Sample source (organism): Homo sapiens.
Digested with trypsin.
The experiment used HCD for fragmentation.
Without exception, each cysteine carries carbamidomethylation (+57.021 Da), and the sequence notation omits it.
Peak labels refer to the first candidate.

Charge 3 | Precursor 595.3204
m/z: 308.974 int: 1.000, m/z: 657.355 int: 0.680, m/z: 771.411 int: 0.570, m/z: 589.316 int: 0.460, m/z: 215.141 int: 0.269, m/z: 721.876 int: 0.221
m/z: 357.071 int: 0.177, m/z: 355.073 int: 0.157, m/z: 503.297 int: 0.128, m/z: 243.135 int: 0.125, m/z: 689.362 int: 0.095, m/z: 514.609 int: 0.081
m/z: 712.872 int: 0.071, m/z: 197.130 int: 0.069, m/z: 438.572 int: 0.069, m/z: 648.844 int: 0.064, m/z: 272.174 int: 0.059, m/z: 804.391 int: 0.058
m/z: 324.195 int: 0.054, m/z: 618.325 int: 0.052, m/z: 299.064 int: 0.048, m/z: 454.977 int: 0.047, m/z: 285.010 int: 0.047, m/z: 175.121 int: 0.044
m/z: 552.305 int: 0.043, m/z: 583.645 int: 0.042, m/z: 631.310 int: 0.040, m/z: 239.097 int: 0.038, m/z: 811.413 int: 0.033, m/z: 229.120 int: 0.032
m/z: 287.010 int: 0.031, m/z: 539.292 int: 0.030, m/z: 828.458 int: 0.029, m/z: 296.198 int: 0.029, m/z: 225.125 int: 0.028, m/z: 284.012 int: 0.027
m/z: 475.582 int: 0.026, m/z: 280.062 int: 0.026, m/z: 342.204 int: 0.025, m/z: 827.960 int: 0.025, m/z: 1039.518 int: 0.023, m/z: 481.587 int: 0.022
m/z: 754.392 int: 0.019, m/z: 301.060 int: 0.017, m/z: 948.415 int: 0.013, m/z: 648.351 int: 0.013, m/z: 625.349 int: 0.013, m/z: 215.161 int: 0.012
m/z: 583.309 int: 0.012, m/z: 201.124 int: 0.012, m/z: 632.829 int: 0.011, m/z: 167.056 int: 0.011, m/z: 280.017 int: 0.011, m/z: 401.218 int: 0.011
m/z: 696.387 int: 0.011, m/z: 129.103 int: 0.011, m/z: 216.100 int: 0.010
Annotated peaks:
175.12 y1 +R
503.30 y4 +SLQ
618.33 y5 +D
689.36 y6 +A
804.39 y7 +D
657.36 y11++
721.88 y12++ +E
481.59 y12+++
771.41 y13++ +V
514.61 y13+++
827.96 y14++ +L
552.31 y14+++
243.14 b2 +EL
342.20 b3 +V
648.35 y11-H2O++
648.84 y11-NH3++
712.87 y12-H2O++
225.13 b2-H2O
324.20 b3-H2O
539.29 b9-H2O++
215.14 a2
589.32 precursor-H2O+++
201.12 int SL
229.12 int VE
625.35 int PRKQD
696.39 int PRKQDA
828.46 y14++ iso1
Possible sequences:
* ELVEPRKQDADSLQR, 99%
Modifications: none
Molecular formula: C74H126N24O27
Backbone bonds with an ion: 9 of 14
Organism: Homo sapiens
Measured neutral mass: 1782.939 Da
Residues whose order the peaks leave open: P5-Q8, S12-Q14